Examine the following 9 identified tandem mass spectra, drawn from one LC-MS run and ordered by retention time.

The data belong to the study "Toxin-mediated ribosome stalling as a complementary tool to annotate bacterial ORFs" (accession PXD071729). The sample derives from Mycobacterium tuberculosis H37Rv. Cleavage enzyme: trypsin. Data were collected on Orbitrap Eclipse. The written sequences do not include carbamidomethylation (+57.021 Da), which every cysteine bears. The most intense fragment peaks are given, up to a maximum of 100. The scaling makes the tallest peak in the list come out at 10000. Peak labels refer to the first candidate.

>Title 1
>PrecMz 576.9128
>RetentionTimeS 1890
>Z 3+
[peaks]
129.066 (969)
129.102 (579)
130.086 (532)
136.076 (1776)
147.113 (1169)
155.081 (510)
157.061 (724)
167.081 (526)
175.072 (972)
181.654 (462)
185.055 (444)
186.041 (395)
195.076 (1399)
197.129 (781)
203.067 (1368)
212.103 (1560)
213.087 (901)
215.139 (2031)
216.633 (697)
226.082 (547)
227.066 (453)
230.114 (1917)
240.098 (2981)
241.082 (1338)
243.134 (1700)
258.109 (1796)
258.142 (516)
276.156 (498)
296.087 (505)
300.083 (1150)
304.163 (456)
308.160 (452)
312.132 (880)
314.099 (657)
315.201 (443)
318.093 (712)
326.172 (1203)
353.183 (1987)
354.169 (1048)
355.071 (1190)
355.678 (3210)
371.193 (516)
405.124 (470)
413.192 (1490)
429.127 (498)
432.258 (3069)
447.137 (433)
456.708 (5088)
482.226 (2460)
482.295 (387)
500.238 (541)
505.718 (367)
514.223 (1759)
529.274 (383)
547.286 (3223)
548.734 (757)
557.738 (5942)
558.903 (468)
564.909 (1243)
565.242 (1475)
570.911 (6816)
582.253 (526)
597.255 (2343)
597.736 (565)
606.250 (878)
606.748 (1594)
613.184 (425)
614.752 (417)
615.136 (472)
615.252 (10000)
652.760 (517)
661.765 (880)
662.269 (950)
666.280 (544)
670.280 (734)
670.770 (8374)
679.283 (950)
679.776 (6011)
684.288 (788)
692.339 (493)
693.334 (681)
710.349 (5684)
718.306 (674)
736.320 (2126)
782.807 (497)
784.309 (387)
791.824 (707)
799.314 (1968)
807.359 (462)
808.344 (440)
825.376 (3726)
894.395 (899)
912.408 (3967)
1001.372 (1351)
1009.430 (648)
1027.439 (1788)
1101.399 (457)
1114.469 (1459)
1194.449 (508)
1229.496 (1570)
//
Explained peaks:
y11-H2O²⁺ 670.770
prec-H2O³⁺ 570.911
y11²⁺ 679.776
y9²⁺ 557.738
y5 710.349
y7²⁺ 456.708
y7 912.408
y6 825.376
y4 547.286
y5²⁺ 355.678
y3 432.258
b2-H2O 240.098
b4-H2O 482.226
b5-H2O 597.255
y12²⁺ 736.320
int. EI-CO 215.139
b3-H2O 353.183
b7-H2O 799.314
a2 230.114
b2 258.109
y8 1027.439
Y immonium 136.076
y8²⁺ 514.223
int. EI 243.134
y10 1229.496
y6²⁺ 413.192
y9 1114.469
int. N[Deamidated]S 203.067
b9-H2O 1001.372
b2-NH3 241.082
y1 147.113
int. N[Deamidated]SD-H2O 300.083
b3-NH3 354.169
int. N[Deamidated]S-CO 175.072
y7-H2O 894.395
y10-H2O²⁺ 606.250
b6-H2O 684.288
y9-H2O²⁺ 548.734
int. N[Deamidated]SD 318.093
y3²⁺ 216.633
y8-H2O 1009.430
y1-H2O 129.102
b4 500.238
y1-NH3 130.086
b3 371.193
y2 276.156
b13-H2O²⁺ 782.807
y5-H2O 692.339
int. N[Deamidated]SDS 405.124
y6-H2O 807.359
int. N[Deamidated]S-H2O 185.055
y6-NH3 808.344
int. EN[Deamidated]SD 447.137
y4-H2O 529.274
ID: QEIEN[Deamidated]SDSDYDREK
Estimated confidence: 99%
Modified residues: deamidation on N5; Source protein: Chaperonin GroEL 2 (groEL2, P9WPE7); Observed mass: 1727.717 Da; Order taken from the database: Q1-E2

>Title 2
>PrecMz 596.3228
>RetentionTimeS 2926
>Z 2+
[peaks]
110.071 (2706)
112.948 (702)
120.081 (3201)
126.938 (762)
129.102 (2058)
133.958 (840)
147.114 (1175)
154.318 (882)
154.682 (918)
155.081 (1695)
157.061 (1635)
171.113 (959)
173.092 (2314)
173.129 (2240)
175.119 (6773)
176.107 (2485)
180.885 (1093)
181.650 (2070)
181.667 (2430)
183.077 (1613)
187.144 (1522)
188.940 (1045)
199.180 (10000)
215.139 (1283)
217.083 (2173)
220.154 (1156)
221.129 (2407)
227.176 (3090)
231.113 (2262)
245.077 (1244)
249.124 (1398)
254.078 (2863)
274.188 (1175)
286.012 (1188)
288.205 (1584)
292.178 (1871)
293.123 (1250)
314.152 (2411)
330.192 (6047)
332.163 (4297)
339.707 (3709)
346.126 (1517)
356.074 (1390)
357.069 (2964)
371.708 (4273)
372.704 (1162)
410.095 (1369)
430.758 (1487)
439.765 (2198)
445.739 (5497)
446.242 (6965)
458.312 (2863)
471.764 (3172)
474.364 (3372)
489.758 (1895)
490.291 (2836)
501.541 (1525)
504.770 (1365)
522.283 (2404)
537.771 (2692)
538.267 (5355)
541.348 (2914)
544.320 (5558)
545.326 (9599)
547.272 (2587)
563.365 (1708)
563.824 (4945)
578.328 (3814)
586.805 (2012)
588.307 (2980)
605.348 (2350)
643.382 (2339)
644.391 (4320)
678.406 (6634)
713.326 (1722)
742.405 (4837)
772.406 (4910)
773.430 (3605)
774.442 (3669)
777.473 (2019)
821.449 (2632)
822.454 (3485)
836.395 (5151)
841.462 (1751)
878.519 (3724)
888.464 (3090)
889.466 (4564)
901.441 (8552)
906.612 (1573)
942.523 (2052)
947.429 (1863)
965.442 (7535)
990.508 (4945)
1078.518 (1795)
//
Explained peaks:
y1 175.119
y6-CH4SO 678.406
prec-CH4SO²⁺ 563.824
y6 742.405
b3-H2O 332.163
y6²⁺ 371.708
y8-CH4SO 878.519
y6-CH4SO²⁺ 339.707
F immonium 120.081
y8²⁺ 471.764
y5-CH4SO 541.348
y4 458.312
y9-CH4SO²⁺ 490.291
H immonium 110.071
a2 221.129
y9²⁺ 522.283
y5 605.348
b2-H2O 231.113
y8-CH4SO²⁺ 439.765
y8 942.523
y7-CH4SO 777.473
b2 249.124
y2 274.188
ID: FTTVHM[Oxidation]ALVR at M+1
Estimated confidence: 99%
Modified residues: oxidation on M6; Source protein: Uncharacterized oxidoreductase Rv1543 (Rv1543, P9WGS1); Observed mass: 1190.631 Da (M+1 peak); Order taken from the database: T3-V4, A7-L8

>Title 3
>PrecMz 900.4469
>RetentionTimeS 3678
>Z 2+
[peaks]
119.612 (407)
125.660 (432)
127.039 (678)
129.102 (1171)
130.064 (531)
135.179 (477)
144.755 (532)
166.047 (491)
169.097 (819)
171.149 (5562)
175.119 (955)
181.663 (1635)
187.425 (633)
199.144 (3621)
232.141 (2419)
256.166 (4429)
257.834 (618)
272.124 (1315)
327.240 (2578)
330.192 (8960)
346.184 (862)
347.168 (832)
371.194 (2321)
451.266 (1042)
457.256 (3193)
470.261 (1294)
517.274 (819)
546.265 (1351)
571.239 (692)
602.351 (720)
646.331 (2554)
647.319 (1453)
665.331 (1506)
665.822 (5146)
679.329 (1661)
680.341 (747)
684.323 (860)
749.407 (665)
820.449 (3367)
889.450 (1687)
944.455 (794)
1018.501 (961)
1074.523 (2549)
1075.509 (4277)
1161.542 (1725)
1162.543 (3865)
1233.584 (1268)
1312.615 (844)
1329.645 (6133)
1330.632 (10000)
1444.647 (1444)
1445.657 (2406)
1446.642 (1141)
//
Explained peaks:
y13 1330.632
a2 171.149
y13²⁺ 665.822
b3 256.166
y10 1075.509
y11 1162.543
b2 199.144
y2 232.141
y14 1445.657
int. VGVD 371.194
y8 889.450
y6 647.319
y5 546.265
int. GVD 272.124
b5 470.261
y12 1233.584
y1 175.119
y13-H2O 1312.615
y3 347.168
int. PA 169.097
int. PASGEE 571.239
ID: VVGVDPASGEEITAQN[Deamidated]GR
Estimated confidence: 95%
Modified residues: deamidation on N16; Source protein: DNA topoisomerase 1 (topA, P9WG49); Observed mass: 1798.879 Da; Order taken from the database: G9-E10, E11-I12, A14-Q15

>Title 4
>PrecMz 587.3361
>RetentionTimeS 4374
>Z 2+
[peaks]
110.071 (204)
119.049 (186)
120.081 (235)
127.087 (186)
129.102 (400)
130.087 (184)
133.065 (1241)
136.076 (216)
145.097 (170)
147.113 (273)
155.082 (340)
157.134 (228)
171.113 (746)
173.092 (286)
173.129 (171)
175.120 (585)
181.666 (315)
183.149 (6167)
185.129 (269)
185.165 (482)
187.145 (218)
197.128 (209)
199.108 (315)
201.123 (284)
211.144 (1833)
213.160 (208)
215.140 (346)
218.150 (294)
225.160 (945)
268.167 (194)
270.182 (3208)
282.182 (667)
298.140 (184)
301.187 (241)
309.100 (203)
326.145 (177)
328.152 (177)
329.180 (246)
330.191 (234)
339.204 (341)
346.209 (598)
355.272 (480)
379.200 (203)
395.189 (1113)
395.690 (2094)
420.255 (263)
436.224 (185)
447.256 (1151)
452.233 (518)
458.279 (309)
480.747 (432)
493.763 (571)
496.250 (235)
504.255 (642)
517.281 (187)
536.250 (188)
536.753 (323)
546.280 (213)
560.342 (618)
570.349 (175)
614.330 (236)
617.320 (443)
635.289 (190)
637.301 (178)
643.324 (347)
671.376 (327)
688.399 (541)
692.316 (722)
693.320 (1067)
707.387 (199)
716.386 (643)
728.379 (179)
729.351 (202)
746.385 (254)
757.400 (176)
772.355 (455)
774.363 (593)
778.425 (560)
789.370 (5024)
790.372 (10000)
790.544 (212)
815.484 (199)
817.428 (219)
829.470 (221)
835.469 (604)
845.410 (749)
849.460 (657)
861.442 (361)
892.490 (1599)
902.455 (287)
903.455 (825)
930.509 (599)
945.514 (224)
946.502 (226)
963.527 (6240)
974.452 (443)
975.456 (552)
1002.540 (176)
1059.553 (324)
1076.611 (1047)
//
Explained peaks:
y9 963.527
a2 183.149
b2 211.144
y8 892.490
y4 447.256
y10 1076.611
b3 282.182
y5 560.342
y7 835.469
y3 346.209
y6 688.399
y1-H2O 129.102
b4 339.204
y6-NH3 671.376
y2 218.150
y2-NH3 201.123
y1 147.113
y3-NH3 329.180
b6 614.330
F immonium 120.081
y9-NH3 946.502
y9-H2O 945.514
y1-NH3 130.087
ID: PIAGFQLTQAK
Estimated confidence: 99%
Modified residues: none; Source protein: Acyl-CoA dehydrogenase FadE7 (fadE7, P95208); Observed mass: 1172.658 Da; Order taken from the database: none

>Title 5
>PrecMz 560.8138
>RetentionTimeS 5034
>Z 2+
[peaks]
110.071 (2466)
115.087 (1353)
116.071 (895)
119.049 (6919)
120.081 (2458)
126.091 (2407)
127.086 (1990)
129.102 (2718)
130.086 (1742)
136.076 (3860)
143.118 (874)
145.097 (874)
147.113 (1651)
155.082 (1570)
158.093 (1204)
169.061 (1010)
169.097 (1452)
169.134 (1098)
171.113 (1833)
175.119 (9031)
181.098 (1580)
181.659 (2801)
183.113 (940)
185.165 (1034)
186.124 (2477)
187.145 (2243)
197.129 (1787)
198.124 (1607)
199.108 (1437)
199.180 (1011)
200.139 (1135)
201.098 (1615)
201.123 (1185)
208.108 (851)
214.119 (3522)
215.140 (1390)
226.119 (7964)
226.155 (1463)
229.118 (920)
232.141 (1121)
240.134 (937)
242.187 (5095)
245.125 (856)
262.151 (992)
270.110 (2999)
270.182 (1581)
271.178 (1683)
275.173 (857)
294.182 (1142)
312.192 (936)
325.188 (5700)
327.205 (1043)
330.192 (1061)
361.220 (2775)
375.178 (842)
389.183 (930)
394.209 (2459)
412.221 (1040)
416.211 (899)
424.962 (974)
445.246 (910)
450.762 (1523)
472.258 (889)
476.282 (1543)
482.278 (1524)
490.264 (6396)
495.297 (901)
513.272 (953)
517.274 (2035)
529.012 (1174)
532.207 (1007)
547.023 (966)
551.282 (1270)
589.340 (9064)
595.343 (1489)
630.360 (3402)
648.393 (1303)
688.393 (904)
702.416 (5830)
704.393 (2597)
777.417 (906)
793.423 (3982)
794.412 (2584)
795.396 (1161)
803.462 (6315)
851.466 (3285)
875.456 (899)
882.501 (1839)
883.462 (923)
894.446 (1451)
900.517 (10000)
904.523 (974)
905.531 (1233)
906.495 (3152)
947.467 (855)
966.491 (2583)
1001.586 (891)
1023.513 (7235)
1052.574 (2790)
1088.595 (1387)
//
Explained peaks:
y1 175.119
b4 490.264
y7 793.423
Y immonium 136.076
b2 214.119
y6 630.360
y8 906.495
a2 186.124
y5 517.274
y1-NH3 158.093
b3 327.205
y8-NH3²⁺ 445.246
b4-H2O 472.258
ID: VNLYLAVGDR at M+1
Estimated confidence: 99%
Modified residues: none; Source protein: 4-diphosphocytidyl-2-C-methyl-D-erythritol kinase (ispE, P9WKG7); Observed mass: 1119.613 Da (M+1 peak); Order taken from the database: V1-N2, A6-D9

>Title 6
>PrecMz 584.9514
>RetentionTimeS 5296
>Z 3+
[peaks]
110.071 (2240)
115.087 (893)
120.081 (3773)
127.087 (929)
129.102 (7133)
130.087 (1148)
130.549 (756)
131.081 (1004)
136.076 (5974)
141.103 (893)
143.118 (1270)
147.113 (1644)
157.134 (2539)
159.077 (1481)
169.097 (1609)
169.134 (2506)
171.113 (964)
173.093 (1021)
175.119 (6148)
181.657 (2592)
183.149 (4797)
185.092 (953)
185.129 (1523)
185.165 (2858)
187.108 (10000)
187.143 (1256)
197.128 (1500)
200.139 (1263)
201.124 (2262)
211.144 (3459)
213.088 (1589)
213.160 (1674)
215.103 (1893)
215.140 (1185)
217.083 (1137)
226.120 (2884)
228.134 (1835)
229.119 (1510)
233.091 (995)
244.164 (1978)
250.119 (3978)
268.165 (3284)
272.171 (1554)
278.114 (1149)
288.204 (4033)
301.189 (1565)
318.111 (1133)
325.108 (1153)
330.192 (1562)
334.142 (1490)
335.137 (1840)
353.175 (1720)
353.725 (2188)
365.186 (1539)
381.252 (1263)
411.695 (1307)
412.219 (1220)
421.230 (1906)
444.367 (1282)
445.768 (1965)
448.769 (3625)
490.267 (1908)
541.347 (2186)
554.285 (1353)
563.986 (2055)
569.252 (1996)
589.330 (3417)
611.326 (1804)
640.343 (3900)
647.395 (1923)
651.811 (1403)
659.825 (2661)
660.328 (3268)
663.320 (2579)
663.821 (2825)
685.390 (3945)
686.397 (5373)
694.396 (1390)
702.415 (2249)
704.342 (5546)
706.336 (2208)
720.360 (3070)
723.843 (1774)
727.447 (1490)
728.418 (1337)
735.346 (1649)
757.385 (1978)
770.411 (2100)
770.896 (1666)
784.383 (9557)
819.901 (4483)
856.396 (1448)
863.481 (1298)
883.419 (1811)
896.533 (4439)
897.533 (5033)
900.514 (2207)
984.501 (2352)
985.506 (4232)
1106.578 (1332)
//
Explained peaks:
y1-H2O 129.102
Y immonium 136.076
a2 250.119
y11²⁺ 13C 660.328
y11²⁺ 659.825
H immonium 110.071
y5 647.395
y3 421.230
b3 335.137
y1 147.113
y9 1106.578
y7 863.481
b2 278.114
y1-NH3 130.087
b3-NH3 318.111
ID: NYGVPDNETDLLHHK at M+1
Estimated confidence: 85%
Also possible: something else (15%)
Modified residues: none; Source protein: Uncharacterized protein Rv2082 (Rv2082, Q10690); Observed mass: 1751.832 Da (M+1 peak); Order taken from the database: N1-Y2, P5-D6, N7-E8, T9-D10

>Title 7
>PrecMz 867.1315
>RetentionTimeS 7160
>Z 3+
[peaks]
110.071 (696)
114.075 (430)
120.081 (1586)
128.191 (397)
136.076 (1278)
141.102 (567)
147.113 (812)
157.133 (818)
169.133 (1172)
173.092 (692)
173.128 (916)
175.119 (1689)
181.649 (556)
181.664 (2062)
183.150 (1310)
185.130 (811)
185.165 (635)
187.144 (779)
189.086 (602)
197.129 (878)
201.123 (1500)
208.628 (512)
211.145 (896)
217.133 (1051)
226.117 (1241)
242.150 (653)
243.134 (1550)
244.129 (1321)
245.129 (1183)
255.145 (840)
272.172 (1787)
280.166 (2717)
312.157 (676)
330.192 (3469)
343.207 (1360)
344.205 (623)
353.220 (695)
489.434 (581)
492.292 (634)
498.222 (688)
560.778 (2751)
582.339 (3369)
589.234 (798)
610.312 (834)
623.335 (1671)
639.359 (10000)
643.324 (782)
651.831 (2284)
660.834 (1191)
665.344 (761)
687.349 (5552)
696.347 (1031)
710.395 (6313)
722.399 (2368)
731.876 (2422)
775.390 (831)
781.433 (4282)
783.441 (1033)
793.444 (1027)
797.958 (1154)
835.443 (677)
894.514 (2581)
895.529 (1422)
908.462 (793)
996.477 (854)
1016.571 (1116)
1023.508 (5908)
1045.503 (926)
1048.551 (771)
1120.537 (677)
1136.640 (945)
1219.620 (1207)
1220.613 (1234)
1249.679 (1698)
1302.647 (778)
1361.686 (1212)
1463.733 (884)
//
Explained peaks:
y7 639.359
y8 710.395
b10 1023.508
b14-H2O²⁺ 687.349
y9 781.433
y6 582.339
b11²⁺ 560.778
y10 894.514
b15²⁺ 731.876
b7 722.399
b13-H2O²⁺ 651.831
y2 272.172
y1 175.119
b6 623.335
int. LE 243.134
int. VT 201.123
y3 343.207
int. TAA 244.129
int. AGP 226.117
b12 13C 1220.613
b12 1219.620
b13²⁺ 660.834
int. PV-CO 169.133
b14²⁺ 696.347
b8 793.444
y12 1136.640
int. VT-CO 173.128
int. PV 197.129
y2-NH3 255.145
b12²⁺ 610.312
int. LA-CO 157.133
int. LA 185.130
b9 908.462
b13-H2O 1302.647
b22-H2O²⁺ 1048.551
H immonium 110.071
int. TA 173.092
b11 1120.537
int. DPV 312.157
int. GLA 242.150
b5 492.292
ID: HGLALMVADDPVTAALELAAGPAAAPR at M+1
Estimated confidence: 99%
Modified residues: none; Source protein: Probable enoyl-CoA hydratase EchA14 (echA14, P9WNN5); Observed mass: 2598.373 Da (M+1 peak); Order taken from the database: H1-L5, L16-E17, P22-A24

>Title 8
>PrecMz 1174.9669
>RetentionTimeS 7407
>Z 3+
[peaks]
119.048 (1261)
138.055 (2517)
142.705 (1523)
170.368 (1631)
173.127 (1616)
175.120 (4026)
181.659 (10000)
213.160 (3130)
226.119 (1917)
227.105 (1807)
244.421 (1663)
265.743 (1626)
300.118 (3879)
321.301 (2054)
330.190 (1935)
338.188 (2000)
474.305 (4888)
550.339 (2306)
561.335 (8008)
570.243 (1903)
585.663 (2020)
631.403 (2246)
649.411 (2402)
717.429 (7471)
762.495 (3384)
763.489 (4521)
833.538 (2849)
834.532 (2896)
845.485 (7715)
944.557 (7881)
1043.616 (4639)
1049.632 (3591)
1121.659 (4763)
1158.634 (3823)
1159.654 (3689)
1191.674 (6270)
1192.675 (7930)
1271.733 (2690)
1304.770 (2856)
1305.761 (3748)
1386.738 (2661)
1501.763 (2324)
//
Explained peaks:
y5 561.335
b12 13C 1192.675
y9 944.557
y8 845.485
y7 717.429
b12 1191.674
y4 474.305
y10 1043.616
y1 175.120
y11 1158.634
b7 762.495
b2 213.160
b13 1304.770
b8 833.538
y12 1271.733
y13 1386.738
b6 649.411
y14 1501.763
b6-H2O 631.403
ID: IVVVTHLATDAALSETVDALDDLDVVQGVSSVIR at M+2
Estimated confidence: 99%
Modified residues: none; Source protein: Homoserine dehydrogenase (hom, P9WPX1); Observed mass: 3521.879 Da (M+2 peak); Order taken from the database: I1-V2, V3-H6, T9-A12, S14-L20, G28-V29, S31-I33

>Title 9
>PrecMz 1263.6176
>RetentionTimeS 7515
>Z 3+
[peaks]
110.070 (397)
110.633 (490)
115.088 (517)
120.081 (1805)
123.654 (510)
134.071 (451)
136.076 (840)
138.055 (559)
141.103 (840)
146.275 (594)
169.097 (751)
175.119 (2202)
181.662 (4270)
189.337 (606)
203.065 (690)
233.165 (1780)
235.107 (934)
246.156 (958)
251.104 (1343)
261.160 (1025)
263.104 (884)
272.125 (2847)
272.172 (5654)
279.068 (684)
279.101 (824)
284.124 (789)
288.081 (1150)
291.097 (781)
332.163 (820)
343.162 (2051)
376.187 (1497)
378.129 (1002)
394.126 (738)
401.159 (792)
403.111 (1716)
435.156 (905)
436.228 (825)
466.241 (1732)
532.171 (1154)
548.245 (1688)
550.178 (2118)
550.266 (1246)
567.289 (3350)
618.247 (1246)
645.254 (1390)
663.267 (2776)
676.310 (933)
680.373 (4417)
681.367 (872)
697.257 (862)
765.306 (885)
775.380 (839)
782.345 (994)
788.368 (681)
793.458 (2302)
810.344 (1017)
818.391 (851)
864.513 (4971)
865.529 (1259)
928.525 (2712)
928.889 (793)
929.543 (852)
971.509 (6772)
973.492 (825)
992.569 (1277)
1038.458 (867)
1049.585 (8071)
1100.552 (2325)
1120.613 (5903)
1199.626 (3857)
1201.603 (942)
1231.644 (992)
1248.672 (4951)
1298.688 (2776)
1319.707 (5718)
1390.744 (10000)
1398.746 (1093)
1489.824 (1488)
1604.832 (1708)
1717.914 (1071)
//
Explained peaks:
y10 971.509
y12 1199.626
y13 1298.688
y11 1100.552
y1 175.119
F immonium 120.081
y32-H2O²⁺ 1604.832
a2 251.104
y7 676.310
Y immonium 136.076
y8 775.380
b2 279.101
b3 394.126
H immonium 110.070
ID: DYDPAYSAAFEAQLAQHAGELAAVVVEPVVQGAGGMR at M+1
Estimated confidence: 85%
Also possible: something else (15%)
Modified residues: none; Source protein: Adenosylmethionine-8-amino-7-oxononanoate aminotransferase (bioA, P9WQ81); Observed mass: 3787.831 Da (M+1 peak); Order taken from the database: D1-Y2, P4-V24, P28-V29, Q31-M36